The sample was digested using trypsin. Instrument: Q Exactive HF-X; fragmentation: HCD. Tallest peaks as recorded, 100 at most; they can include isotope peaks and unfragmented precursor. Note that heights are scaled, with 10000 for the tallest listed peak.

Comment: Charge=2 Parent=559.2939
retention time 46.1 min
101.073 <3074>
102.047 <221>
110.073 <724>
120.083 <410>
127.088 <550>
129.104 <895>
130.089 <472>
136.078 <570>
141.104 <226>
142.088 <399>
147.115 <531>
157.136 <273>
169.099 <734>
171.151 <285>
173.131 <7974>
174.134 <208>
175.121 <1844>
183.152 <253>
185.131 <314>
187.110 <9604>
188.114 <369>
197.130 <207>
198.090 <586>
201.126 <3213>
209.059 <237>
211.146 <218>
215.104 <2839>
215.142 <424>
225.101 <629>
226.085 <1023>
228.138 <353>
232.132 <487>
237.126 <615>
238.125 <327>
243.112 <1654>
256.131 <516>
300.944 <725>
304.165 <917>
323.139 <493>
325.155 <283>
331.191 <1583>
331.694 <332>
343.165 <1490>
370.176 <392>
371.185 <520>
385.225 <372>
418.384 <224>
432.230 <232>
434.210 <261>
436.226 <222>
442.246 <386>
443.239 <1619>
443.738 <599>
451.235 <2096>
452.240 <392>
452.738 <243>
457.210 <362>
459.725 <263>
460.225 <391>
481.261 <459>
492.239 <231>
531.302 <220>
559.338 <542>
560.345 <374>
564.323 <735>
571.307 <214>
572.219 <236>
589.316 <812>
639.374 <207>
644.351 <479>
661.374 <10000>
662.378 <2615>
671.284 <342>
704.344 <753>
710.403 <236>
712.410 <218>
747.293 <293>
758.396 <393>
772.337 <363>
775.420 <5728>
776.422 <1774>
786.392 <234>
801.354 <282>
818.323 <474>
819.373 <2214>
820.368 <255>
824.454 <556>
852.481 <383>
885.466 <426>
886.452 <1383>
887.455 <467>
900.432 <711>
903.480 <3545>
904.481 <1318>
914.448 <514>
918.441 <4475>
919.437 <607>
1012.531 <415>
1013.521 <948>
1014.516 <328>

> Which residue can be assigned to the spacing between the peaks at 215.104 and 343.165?
The interval measures 128.061 and matches glutamine (Q), residue mass 128.059.

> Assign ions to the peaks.
101.073 -> Imm-Q, 120.083 -> Imm-F, 175.121 -> y1, 183.152 -> internal-PL-CO, 187.110 -> a2, 188.114 -> a2 isotope, 211.146 -> internal-PL, 215.104 -> b2, 228.138 -> internal-VQ, 243.112 -> internal-QN, 304.165 -> y2, 325.155 -> b3-H2O, 331.191 -> y5++, 331.694 -> y5++ isotope, 343.165 -> b3, 434.210 -> y3-NH3, 443.239 -> y7-H2O++, 443.738 -> y7-H2O++ isotope, 451.235 -> y3, 452.240 -> y3 isotope, 457.210 -> b4, 564.323 -> y4, 644.351 -> y5-NH3, 661.374 -> y5, 662.378 -> y5 isotope, 758.396 -> y6-NH3, 775.420 -> y6, 776.422 -> y6 isotope, 885.466 -> y7-H2O, 886.452 -> y7-NH3, 887.455 -> y7-NH3 isotope, 903.480 -> y7, 904.481 -> y7 isotope

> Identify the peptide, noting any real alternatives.
#1 DVQNPLFER (firm, 99%)

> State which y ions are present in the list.
y1, y2, y3, y4, y5, y6 and y7.

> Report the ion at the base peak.
That's y5 at m/z 661.374, in other words the last 5 residues (PLFER), charge 1+.

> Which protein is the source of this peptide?
Polyphosphate kinase (ppk, A0AB35G0G9, Leuconostoc gelidum), residues 30 to 38 (shared; other genes: 1).